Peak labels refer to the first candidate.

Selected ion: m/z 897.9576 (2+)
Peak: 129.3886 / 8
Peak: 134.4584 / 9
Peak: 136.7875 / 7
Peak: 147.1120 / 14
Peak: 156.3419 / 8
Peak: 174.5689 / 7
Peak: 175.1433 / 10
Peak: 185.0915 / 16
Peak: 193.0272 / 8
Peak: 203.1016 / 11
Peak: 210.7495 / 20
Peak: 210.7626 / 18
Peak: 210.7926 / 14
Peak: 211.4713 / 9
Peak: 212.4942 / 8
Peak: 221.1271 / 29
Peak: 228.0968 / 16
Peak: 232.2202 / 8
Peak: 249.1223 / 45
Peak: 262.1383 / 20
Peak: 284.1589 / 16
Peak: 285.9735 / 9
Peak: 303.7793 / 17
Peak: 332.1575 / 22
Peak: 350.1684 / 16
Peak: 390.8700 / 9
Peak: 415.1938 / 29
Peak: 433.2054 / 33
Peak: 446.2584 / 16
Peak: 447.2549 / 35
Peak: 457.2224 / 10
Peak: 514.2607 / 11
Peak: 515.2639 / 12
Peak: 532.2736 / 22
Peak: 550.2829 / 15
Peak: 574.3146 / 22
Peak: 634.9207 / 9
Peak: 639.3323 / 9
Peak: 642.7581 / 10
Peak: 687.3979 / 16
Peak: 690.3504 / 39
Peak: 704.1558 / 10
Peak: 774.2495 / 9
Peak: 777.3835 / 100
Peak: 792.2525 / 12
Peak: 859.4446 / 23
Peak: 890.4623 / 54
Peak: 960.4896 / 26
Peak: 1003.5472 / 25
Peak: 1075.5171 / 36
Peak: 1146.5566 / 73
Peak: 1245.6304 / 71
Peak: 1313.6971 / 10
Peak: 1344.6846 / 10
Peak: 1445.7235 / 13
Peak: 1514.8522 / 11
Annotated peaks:
1146.5566	y11
1245.6304	y12
249.1223	b2
1075.5171	y10
433.2054	b4-H2O
221.1271	a2
960.4896	y9
859.4446	y8
574.3146	y5
532.2736	b5-H2O
332.1575	b3-H2O
262.1383	y2
185.0915	internal TT-H2O
446.2584	y4
687.3979	y6
350.1684	b3
550.2829	b5
147.1120	y1
1445.7235	y14
203.1016	internal TT
1344.6846	y13
Sequences that fit:
1) TFTTVVADTGDIQAIDK 0.99
Calculated mass: 1793.9047 Da
Explained intensity: 48%
Cleavages seen: 13 of 16
Protein match: Transaldolase (LOC116300238, A0A6P8IA19)
Location: 10-26
Precursor neutral mass: 1793.901 Da
Residues whose order the peaks leave open: T1-F2, G10-D11, A14-I15

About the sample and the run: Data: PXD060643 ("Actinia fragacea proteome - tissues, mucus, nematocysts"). The sample is from Actinia fragacea. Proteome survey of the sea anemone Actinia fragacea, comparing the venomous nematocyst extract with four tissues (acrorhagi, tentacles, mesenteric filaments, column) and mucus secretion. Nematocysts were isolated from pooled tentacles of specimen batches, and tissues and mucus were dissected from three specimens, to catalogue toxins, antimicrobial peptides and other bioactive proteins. The sample: extract: SDT buffer protein extract, trypsin digest. For digestion, trypsin was used. The instrument was Q Exactive HF, and the fragmentation method was HCD.